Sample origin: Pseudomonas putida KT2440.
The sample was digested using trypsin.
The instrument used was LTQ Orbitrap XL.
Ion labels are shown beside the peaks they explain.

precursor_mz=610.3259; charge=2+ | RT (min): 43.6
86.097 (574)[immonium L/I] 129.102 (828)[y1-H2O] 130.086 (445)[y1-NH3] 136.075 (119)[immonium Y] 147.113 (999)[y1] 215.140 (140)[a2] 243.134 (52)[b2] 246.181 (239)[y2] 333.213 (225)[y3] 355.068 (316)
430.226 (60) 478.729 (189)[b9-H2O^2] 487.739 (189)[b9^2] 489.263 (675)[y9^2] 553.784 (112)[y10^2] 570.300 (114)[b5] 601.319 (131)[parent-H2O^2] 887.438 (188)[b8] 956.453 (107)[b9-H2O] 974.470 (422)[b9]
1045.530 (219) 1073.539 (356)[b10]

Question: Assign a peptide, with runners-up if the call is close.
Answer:
* IEGRNPGYSVK	0.99

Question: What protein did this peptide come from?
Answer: Cysteine synthase (cysK, Q88E95), residues 34 to 44.

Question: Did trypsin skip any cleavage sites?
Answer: 1, C-terminal to R4.

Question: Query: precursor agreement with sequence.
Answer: By calculation the m/z is 610.3251, which means an error of +1.3 ppm.